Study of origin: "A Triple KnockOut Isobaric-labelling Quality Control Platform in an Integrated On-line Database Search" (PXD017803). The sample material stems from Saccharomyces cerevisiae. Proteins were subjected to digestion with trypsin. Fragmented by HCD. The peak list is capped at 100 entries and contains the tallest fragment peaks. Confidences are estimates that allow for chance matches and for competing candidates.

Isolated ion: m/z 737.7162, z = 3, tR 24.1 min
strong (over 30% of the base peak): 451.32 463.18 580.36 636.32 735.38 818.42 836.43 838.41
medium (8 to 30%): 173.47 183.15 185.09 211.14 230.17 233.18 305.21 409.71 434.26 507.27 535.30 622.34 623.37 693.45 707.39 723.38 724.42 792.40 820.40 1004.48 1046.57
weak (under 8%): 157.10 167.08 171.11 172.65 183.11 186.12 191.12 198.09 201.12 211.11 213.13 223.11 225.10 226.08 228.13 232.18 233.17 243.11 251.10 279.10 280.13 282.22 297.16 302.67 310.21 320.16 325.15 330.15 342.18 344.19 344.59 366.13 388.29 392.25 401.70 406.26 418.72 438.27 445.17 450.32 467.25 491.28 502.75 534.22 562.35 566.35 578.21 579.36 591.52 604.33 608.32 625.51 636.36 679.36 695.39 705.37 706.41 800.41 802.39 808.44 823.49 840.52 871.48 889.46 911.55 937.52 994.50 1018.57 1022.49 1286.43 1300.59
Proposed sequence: [iTRAQ8plex]-ETSTDPSYDAFLEK[iTRAQ8plex]
Match confidence: confident, 99%
PTMs: an iTRAQ 8-plex tag on the N-terminus and an iTRAQ 8-plex tag on K14
Molecular formula: C84[13C]14H151N21[15N]2O34
Precursor mass error: +2.9 ppm
Protein match: Cofilin (COF1, Q03048)
Species: Saccharomyces cerevisiae
Neutral mass: 2210.127 Da
Order not shown by the fragments: P6-S7, Y8-D9
Ion assignments: intact tag (305.21) | SYD internal (366.13) | a1 (406.26) | b1 (434.26) | y1 (451.32) | DPSY internal (463.18) | PSYDA internal (534.22) | b2 (535.30) | y2-H2O (562.35) | y2 (580.36) | b3-H2O (604.33) | b3 (622.34) | y3 (693.45) | a4 (695.39) | b4-H2O (705.37) | b4 (723.38) | b5-H2O (820.40) | y4-NH3 (823.49) | b5 (838.41) | y4 (840.52) | y5 (911.55) | a7 (994.50) | b7-H2O (1004.48) | b7 (1022.49) | b9 (1300.59)